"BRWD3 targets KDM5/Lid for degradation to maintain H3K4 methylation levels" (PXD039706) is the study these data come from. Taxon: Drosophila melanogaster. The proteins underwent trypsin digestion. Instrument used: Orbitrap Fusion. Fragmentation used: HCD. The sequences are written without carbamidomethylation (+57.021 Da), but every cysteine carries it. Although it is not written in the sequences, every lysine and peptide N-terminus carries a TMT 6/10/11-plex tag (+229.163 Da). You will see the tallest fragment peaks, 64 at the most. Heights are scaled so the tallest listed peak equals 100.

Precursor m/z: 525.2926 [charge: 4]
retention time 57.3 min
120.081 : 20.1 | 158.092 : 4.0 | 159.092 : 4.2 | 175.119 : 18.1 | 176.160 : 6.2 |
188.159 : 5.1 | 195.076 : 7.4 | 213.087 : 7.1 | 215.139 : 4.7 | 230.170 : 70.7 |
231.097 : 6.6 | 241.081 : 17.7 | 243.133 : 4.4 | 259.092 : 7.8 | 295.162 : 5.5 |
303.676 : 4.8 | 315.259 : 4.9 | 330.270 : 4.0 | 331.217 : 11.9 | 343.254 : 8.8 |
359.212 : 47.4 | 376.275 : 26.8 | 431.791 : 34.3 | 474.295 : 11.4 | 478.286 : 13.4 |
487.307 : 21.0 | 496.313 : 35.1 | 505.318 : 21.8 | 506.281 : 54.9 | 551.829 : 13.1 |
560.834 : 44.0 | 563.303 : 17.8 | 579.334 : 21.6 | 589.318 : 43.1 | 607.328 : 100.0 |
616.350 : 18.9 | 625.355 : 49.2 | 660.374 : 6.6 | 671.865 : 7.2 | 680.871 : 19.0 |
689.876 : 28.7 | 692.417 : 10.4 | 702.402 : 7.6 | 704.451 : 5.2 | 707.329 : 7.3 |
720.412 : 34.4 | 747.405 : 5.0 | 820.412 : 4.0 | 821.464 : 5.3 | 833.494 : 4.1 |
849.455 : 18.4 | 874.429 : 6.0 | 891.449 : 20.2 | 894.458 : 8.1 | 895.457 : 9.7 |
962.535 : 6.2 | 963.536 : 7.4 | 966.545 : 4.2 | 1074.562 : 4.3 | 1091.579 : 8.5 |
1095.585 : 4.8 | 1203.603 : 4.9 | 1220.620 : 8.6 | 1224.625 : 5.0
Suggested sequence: EFTLEEEEKEK
Posterior probability: 99%
Close rivals: -
Modified residues: only the fixed ones
Formula: C85[13C]12H155N16[15N]3O31
Calculated monoisotopic mass: 2097.1450 Da
Bonds covered: 10 of 10
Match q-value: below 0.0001
Order not fixed by the main ion series: none
Annotation:
376.28  y(1) +K
505.32  y(2) +E
431.79  y(3)(2+) +K
496.31  y(4)(2+) +E
560.83  y(5)(2+) +E
625.36  y(6)(2+) +E
689.88  y(7)(2+) +E
359.21  b(1) +E
506.28  b(2) +F
607.33  b(3) +T
720.41  b(4) +L
849.46  b(5) +E
487.31  y(2)-H2O
551.83  y(5)-H2O(2+)
616.35  y(6)-H2O(2+)
680.87  y(7)-H2O(2+)
589.32  b(3)-H2O
702.40  b(4)-H2O
478.29  a(2)
579.33  a(3)
692.42  a(4)
821.46  a(5)
215.14  internal-TL
231.10  internal-EE-CO
241.08  internal-EE-H2O
243.13  internal-LE
259.09  internal-EE
120.08  imm. F
230.17  tag ion